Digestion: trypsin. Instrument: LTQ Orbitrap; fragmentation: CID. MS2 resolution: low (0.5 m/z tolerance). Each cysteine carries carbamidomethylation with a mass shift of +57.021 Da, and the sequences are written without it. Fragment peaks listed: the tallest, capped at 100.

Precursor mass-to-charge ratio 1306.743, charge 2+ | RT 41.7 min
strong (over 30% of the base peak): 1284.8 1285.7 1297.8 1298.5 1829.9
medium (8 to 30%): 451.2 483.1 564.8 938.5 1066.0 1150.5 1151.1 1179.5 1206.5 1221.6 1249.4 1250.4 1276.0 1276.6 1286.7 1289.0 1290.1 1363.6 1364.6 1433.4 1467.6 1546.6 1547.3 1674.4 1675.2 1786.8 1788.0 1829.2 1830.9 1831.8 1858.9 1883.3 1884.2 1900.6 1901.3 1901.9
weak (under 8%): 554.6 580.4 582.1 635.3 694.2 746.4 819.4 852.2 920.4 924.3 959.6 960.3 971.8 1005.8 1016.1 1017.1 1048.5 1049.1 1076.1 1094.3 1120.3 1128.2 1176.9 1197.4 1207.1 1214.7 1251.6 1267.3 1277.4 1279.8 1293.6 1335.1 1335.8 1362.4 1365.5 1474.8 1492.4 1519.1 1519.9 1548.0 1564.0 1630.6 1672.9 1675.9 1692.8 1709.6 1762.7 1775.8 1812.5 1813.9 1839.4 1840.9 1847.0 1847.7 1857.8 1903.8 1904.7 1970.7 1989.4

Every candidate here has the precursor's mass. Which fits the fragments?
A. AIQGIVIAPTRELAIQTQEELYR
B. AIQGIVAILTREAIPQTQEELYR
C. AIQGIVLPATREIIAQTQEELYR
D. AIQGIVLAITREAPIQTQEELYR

Answer: A, AIQGIVIAPTRELAIQTQEELYR.

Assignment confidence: 90%
Explained peaks:
451.2  y3
938.5  y7
1179.5  y9
1250.4  y10
1363.6  y11
1492.4  y12
1150.5  y20^2
483.1  b5
582.1  b6
1120.3  b11
1249.4  b12
1362.4  b13
1546.6  b15
1775.8  b17
1903.8  b18
1630.6  y13-H2O
1297.8  precursor-H2O^2
1298.5  precursor-NH3^2
1364.6  y11 isotope